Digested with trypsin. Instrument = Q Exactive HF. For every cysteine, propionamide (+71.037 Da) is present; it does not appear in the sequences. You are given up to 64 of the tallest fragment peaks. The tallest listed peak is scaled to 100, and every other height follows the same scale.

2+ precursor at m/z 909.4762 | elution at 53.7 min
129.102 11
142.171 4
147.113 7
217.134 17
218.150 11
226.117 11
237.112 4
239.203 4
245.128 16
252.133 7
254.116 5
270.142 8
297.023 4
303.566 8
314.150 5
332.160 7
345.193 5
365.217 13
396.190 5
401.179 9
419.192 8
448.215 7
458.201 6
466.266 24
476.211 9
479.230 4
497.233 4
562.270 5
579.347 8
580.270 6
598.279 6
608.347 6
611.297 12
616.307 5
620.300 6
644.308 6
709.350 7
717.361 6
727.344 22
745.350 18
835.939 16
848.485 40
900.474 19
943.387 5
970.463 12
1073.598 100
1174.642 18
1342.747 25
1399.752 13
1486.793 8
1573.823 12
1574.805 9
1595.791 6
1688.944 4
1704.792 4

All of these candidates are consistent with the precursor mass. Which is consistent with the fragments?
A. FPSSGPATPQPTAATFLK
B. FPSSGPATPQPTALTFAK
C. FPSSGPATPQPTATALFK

Best fit: B
The counts of b and y ions that match are 17 for A, 20 for B and 17 for C.

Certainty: 99%
Peak annotations: 1073.598 (y10); 848.485 (y8); 1342.747 (y13); 466.266 (y4); 727.344 (b8-18); 900.474 (precursor-18^2); 745.350 (b8); 1174.642 (y11); 217.134 (a2); 835.939 (y17^2); 245.128 (b2); 365.217 (y3); 1399.752 (y14); 970.463 (b10); 1573.823 (y16); 218.150 (y2); 129.102 (y1-18); 226.117 (int(PQ)); 476.211 (b5); 401.179 (b4-18); 579.347 (y5); 419.192 (b4); 1486.793 (y15); 147.113 (y1); 332.160 (b3); 448.215 (a5); 644.308 (b7); 458.201 (b5-18); 717.361 (a8); 314.150 (b3-18); 616.307 (a7); 497.233 (int(PSSGPA))